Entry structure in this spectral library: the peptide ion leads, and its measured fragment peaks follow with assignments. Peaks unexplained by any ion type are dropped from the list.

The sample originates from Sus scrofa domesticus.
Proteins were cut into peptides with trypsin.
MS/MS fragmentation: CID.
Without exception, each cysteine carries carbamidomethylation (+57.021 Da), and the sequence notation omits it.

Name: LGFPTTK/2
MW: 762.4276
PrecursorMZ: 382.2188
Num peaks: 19
70.064 15 P immonium
84.079 4 K-NH3 immonium
86.095 100 L/I immonium
87.098 6 L/I immonium isotope
120.080 39 F immonium
129.102 3 y1-H2O
143.117 6 a2
147.113 3 y1
171.112 10 b2
230.148 7 y2-H2O
248.158 13 y2
297.168 14 y5++
331.198 4 y3-H2O
349.212 8 y3
428.252 7 y4-H2O
446.260 55 y4
575.318 4 y5-H2O
593.329 27 y5
650.350 61 y6
Certainty: 99%

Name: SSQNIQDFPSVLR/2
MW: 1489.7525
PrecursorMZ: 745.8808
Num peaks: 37
60.043 14 a1
70.064 25 P immonium
72.080 15 V immonium
84.043 22 Q-NH3 immonium
86.095 19 L/I immonium
101.069 100 Q immonium
120.078 12 F immonium
175.068 8 b2
175.116 27 y1
200.136 9 internal NI-CO
216.094 13 internal SQ
228.133 9 internal NI
242.148 8 internal IQ
243.106 12 internal QN
244.090 9 internal QD
285.119 13 b3-H2O
288.200 33 y2
303.126 9 b3
399.157 8 b4-H2O
400.142 10 b4-NH3
417.169 47 b4
474.306 8 y4
512.237 7 b5-H2O
513.225 24 b5-NH3
530.256 33 b5
571.354 76 y5
641.278 9 b6-NH3
650.338 9 y11-NH3++
718.423 32 y6
737.370 9 p-NH3++
833.450 32 y7
903.388 9 b8-NH3
920.400 10 b8
944.490 10 y8-NH3
961.504 65 y8
1074.582 20 y9
1188.627 14 y10
Certainty: 99%

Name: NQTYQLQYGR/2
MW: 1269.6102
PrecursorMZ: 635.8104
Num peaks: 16
74.059 45 T immonium
84.042 26 Q-NH3 immonium
86.096 25 L/I immonium
87.054 16 a1
101.070 30 Q immonium
226.082 55 b2-NH3
232.140 30 y2
243.106 100 b2
326.148 38 b3-H2O
344.153 29 b3
395.199 25 y3
523.259 29 y4
626.811 19 p-H2O++
764.399 54 y6
927.465 42 y7
1028.514 69 y8
Certainty: 99%